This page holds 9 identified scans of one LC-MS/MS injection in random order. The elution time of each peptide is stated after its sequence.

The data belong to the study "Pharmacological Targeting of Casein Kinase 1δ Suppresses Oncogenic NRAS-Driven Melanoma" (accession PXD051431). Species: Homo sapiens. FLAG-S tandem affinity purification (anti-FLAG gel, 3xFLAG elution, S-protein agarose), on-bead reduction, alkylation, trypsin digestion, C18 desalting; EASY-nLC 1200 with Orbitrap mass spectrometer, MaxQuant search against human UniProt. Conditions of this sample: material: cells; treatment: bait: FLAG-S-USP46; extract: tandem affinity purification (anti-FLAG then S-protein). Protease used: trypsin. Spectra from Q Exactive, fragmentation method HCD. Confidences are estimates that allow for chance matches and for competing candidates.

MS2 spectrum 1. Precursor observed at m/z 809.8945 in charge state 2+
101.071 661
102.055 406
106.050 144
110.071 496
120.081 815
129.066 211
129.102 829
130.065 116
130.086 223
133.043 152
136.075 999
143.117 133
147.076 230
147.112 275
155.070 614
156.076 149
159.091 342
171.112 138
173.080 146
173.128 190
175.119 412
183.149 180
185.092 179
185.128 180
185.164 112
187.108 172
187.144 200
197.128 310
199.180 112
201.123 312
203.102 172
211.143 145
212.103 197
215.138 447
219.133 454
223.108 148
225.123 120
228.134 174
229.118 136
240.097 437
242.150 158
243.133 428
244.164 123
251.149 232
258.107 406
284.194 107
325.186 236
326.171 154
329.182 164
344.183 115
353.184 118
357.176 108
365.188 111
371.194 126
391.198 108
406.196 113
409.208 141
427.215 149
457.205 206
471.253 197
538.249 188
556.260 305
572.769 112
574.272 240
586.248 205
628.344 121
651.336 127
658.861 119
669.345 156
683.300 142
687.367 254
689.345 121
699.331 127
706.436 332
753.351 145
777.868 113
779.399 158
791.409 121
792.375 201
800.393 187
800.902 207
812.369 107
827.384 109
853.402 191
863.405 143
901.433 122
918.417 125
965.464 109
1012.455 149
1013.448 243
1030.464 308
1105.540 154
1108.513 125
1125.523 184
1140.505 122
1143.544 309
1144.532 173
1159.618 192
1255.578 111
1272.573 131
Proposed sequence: ELTTEIDNNIEQIS
How sure: 0.99
Fragment matches: imm(Q) = 101.07, a1 = 102.06, y1 = 106.05, y2-H2O = 201.12, a2 = 215.14, y2 = 219.13, b2-H2O = 225.12, b2 = 243.13, b3-H2O = 326.17, y3-H2O = 329.18, b3 = 344.18, int NIE = 357.18, int IEQ = 371.19, b4-H2O = 427.22, int IDNN = 457.21, b5-H2O = 556.26, b5 = 574.27, b6-H2O = 669.35, b6 = 687.37, y7-NH3 = 800.39, precursor-H2O 2+ = 800.90, b9-H2O = 1012.46, b9-NH3 = 1013.45, b9 = 1030.46, b10-H2O = 1125.52, b10 = 1143.54, b11-NH3 = 1255.58, b11 = 1272.57
RT (min): 71.7

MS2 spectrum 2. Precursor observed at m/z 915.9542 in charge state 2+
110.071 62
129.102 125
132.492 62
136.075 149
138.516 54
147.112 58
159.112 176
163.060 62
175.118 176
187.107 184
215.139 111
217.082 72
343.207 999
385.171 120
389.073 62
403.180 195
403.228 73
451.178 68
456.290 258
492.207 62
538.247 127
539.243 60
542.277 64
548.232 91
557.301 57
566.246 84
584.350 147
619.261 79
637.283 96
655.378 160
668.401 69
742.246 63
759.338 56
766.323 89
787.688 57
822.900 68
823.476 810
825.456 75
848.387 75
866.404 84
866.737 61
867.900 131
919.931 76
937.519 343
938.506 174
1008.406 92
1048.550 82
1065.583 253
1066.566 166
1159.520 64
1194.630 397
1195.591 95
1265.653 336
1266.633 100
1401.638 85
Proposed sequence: SVTDYAQ[+0.9840]QNPAAQIPAR
How sure: 0.90
Fragment matches: imm(Y) = 136.08, a2 = 159.11, y1 = 175.12, b2 = 187.11, int TD = 217.08, y3 = 343.21, b4-H2O = 385.17, b4 = 403.18, int TDYA = 451.18, y4 = 456.29, int YAQ[+0.9840]Q = 492.21, a5 = 538.25, b5-H2O = 548.23, b5 = 566.25, y5 = 584.35, b6-H2O = 619.26, b6 = 637.28, y6 = 655.38, b7 = 766.32, y15 2+ = 822.90, y8 = 823.48, y9 = 937.52, y10-NH3 = 1048.55, y10 = 1065.58, y11 = 1194.63, y12 = 1265.65
RT (min): 53.1

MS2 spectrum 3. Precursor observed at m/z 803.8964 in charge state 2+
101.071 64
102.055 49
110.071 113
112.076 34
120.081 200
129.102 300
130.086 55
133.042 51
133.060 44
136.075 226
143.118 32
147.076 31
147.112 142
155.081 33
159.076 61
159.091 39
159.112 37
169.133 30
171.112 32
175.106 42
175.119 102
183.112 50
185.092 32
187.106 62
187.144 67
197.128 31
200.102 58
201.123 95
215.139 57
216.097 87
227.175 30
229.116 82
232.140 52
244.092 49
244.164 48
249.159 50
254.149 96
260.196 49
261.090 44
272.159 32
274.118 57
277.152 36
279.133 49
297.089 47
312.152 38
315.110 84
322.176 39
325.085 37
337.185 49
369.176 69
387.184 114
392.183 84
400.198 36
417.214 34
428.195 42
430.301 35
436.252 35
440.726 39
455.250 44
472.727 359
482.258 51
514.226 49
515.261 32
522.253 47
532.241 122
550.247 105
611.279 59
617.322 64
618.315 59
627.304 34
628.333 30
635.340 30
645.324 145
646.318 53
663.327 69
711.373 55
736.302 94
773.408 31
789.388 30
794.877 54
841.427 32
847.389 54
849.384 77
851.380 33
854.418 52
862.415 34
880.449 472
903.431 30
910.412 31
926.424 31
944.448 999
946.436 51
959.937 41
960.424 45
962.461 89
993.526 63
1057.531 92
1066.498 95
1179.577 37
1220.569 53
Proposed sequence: GTLDYLPPEM[+15.9949]IEGR
How sure: 0.99
Fragment matches: imm(E) = 102.06, imm(Y) = 136.08, b2 = 159.08, y1 = 175.12, y2 = 232.14, a3 = 244.16, b3-H2O = 254.15, b3 = 272.16, b4-H2O = 369.18, b4 = 387.18, int LDY = 392.18, y8-CH4SO 2+ = 440.73, y8 2+ = 472.73, a5 = 522.25, b5-H2O = 532.24, b5 = 550.25, a6 = 635.34, b6-H2O = 645.32, b6 = 663.33, precursor-H2O 2+ = 794.88, y7 = 847.39, y8-CH4SO = 880.45, y8-H2O = 926.42, y8 = 944.45, y9-CH4SO = 993.53, y9 = 1057.53
RT (min): 61.7

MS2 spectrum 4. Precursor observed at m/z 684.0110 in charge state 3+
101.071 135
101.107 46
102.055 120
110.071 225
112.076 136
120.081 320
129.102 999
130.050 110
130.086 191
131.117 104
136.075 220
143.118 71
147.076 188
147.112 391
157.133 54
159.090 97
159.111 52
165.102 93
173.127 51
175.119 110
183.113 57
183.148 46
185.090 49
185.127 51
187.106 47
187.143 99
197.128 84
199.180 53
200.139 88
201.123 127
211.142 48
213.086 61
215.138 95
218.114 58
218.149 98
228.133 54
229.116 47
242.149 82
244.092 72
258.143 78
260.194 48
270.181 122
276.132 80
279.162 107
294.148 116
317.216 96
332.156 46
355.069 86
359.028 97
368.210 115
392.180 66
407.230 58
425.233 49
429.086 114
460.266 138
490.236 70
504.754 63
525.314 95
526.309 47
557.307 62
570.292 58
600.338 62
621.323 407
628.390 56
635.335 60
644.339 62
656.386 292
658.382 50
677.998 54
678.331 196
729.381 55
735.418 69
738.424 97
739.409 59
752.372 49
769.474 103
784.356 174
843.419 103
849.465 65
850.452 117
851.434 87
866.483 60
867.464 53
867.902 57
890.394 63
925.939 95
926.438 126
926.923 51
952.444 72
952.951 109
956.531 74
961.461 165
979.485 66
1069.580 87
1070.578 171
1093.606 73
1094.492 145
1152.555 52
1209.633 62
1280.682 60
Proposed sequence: KAGTQ[+0.9840]IENIDEDFRDGLK
How sure: 0.85
Fragment matches: a1 = 101.11, imm(E) = 102.06, b3-H2O 2+ = 120.08, y1-H2O = 129.10, y1-NH3 = 130.09, y1 = 147.11, y3 2+ = 159.11, b2-NH3 = 183.11, b2 = 200.14, y2 = 260.19, y3 = 317.22, y6 2+ = 368.21, y8 2+ = 490.24, b6 = 600.34, precursor-H2O 3+ = 678.00, precursor-NH3 3+ = 678.33, b7 = 729.38, y6 = 735.42, b8 = 843.42, y7 = 850.45, y16 2+ = 925.94, y16 2+ isotope = 926.44, b17 2+ = 952.44, y17-NH3 2+ = 952.95, y17 2+ = 961.46, y8 = 979.49, y9 = 1094.49
RT (min): 60.6

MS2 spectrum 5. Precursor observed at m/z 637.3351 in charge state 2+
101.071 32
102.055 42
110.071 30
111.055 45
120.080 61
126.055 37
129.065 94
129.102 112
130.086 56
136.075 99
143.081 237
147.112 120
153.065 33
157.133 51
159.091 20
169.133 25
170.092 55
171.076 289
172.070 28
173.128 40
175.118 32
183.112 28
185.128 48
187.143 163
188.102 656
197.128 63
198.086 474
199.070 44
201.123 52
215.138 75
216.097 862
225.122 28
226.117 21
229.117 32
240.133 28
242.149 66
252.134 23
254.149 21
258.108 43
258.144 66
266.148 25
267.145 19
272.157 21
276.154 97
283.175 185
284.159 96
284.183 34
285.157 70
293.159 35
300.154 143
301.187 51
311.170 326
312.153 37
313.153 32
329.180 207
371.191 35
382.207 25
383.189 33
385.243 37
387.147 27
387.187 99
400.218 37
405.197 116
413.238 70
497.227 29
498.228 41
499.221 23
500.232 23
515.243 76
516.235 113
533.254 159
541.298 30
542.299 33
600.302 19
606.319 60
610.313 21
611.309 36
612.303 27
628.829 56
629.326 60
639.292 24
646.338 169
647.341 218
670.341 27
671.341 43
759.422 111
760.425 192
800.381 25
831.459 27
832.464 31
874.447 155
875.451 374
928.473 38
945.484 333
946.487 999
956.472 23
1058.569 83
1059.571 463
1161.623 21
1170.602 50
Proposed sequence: NTIADILQEEK
How sure: 0.99
Fragment matches: imm(Q) = 101.07, imm(E) = 102.06, y1-H2O = 129.10, y1-NH3 = 130.09, y1 = 147.11, int IA-CO = 157.13, int IA = 185.13, int TI-CO = 187.14, a2 = 188.10, int TI-H2O = 197.13, b2-H2O = 198.09, b2-NH3 = 199.07, int DI-CO = 201.12, int TI = 215.14, b2 = 216.10, int DI = 229.12, int LQ = 242.15, int QE = 258.11, y2-H2O = 258.14, y2 = 276.15, int IAD = 300.15, a3 = 301.19, b3-H2O = 311.17, b3-NH3 = 312.15, b3 = 329.18, int LQE = 371.19, b4-H2O = 382.21, b4-NH3 = 383.19, int QEE = 387.15, y3-H2O = 387.19, b4 = 400.22, y3 = 405.20, int IADI = 413.24, int LQEE = 500.23, b5 = 515.24, y4 = 533.25, b6-H2O = 610.31, y5 = 646.34, y6 = 759.42, y7 = 874.45, y8 = 945.48, y9 = 1058.57
RT (min): 65.8

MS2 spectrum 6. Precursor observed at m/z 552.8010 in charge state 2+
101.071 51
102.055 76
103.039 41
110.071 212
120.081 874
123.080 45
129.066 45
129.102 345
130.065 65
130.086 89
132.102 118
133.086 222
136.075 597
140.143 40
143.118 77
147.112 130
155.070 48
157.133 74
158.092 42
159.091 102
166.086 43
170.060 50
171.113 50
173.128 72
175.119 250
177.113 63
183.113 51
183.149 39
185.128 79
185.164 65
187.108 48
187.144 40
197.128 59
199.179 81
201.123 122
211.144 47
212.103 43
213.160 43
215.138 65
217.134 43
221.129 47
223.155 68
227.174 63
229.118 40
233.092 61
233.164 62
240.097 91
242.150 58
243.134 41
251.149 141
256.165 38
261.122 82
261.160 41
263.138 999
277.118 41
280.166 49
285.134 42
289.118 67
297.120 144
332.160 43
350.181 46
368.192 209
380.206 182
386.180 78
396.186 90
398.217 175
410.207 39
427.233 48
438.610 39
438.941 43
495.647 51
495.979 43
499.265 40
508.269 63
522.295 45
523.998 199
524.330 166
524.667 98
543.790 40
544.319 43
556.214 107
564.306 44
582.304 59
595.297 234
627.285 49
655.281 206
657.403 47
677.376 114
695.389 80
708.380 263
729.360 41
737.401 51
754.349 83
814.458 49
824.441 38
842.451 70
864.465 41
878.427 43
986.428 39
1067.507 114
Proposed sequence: HIFPVTFPF
How sure: 0.98
Fragment matches: imm(H) = 110.07, imm(F) = 120.08, y1 = 166.09, a2 = 223.16, b2 = 251.15, y2 = 263.14, b3-H2O = 380.21, b3 = 398.22, y3 = 410.21, precursor-H2O 2+ = 543.79, b6-H2O = 677.38, b6 = 695.39, a7 = 814.46, b7-H2O = 824.44, b7 = 842.45
RT (min): 81.5

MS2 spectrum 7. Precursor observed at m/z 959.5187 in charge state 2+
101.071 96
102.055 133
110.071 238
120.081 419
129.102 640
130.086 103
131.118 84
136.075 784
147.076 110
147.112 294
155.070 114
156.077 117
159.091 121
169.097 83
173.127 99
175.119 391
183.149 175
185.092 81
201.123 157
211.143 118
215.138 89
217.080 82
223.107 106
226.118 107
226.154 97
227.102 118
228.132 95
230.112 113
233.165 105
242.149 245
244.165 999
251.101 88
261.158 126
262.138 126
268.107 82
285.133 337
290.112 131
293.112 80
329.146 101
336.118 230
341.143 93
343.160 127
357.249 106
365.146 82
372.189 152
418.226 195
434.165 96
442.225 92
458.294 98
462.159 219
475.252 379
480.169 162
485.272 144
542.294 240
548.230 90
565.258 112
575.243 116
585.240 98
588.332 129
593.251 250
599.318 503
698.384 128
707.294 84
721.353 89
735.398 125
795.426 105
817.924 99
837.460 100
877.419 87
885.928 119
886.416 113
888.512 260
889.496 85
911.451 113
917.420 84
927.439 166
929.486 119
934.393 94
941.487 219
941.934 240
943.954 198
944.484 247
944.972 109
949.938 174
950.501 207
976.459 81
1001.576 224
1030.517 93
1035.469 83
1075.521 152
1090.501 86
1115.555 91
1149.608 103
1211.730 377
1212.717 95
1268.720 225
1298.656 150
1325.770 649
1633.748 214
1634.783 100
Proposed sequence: GSYGDLGGPIITTQ[+0.9840]VTIPK
How sure: 0.95
Fragment matches: y1-H2O = 129.10, y1-NH3 = 130.09, imm(Y) = 136.08, y1 = 147.11, y2-H2O = 226.15, int LGG = 228.13, y2 = 244.17, b3-H2O = 290.11, int YGD = 336.12, int GDLG = 343.16, y3 = 357.25, b4 = 365.15, y4 = 458.29, b5-H2O = 462.16, b5 = 480.17, a6 = 565.26, b6-H2O = 575.24, b6 = 593.25, b8 = 707.29, y8 = 888.51, b10 = 917.42, precursor-H2O 2+ = 950.50, y9 = 1001.58, b11 = 1030.52, y11 = 1211.73, y13 = 1325.77
RT (min): 73.3

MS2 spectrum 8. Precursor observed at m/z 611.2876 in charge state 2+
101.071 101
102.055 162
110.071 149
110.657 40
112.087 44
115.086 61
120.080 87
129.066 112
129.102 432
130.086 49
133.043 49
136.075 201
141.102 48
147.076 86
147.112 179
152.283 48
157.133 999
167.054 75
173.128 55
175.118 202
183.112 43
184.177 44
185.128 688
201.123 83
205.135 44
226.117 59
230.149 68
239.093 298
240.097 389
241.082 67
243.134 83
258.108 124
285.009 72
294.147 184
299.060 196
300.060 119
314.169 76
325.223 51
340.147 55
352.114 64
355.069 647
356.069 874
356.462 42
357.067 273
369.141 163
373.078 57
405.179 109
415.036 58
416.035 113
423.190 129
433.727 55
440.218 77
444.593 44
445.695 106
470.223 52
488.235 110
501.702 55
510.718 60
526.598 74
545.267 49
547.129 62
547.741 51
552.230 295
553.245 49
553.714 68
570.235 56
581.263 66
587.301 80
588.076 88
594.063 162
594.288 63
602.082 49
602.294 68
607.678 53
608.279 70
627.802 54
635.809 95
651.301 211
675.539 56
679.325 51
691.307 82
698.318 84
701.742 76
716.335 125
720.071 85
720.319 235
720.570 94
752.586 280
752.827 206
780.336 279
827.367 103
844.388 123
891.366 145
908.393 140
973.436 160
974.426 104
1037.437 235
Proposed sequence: ALEQQ[+0.9840]VEEM[+15.9949]K
How sure: 0.99
Fragment matches: imm(Q) = 101.07, imm(E) = 102.06, y1-H2O = 129.10, y1-NH3 = 130.09, y1 = 147.11, a2 = 157.13, b2 = 185.13, y2-CH4SO = 230.15, y2 = 294.15, b3 = 314.17, y3-H2O = 405.18, y3 = 423.19, y7-H2O 2+ = 445.70, y4-CH4SO = 488.24, y8-NH3 2+ = 510.72, y4 = 552.23, y5-CH4SO = 587.30, y5 = 651.30, y6 = 780.34, y7-NH3 = 891.37, y7 = 908.39, y8-CH4SO = 973.44, y8 = 1037.44
RT (min): 36.5

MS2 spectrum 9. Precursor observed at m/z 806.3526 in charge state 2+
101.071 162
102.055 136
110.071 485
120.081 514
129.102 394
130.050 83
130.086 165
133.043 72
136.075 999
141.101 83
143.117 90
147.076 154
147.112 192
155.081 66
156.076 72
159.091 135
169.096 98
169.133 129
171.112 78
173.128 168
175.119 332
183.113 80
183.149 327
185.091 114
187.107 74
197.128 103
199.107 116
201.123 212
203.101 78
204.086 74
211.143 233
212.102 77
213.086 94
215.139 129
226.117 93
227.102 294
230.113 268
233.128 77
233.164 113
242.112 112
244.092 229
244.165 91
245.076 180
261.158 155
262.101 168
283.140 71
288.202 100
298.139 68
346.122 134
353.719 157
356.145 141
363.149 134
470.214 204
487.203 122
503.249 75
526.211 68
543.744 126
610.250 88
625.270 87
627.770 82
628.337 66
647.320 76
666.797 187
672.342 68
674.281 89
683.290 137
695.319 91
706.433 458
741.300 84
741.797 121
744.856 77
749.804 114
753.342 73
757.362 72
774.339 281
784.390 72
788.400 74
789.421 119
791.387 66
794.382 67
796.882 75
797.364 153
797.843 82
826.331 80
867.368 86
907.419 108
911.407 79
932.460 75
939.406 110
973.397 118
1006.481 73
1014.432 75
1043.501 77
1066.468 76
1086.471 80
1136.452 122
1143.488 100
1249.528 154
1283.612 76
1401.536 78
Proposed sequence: LPEEEFGHFYTQD
How sure: 0.99
Fragment matches: imm(Q) = 101.07, imm(E) = 102.06, imm(H) = 110.07, imm(F) = 120.08, imm(Y) = 136.08, a2 = 183.15, b2 = 211.14, y2-H2O = 244.09, y2-NH3 = 245.08, y2 = 262.10, y3-NH3 = 346.12, int PEE = 356.15, y3 = 363.15, b8 2+ = 470.21, y4 = 526.21, b9 2+ = 543.74, b10 2+ = 625.27, b11-H2O 2+ = 666.80, y12-NH3 2+ = 741.30, y12-NH3 2+ isotope = 741.80, y12 2+ = 749.80, precursor-NH3 2+ = 797.84, y7 = 867.37, b8 = 939.41, y8 = 1014.43, b9 = 1086.47, y9 = 1143.49, b10 = 1249.53, y11 = 1401.54
RT (min): 66.0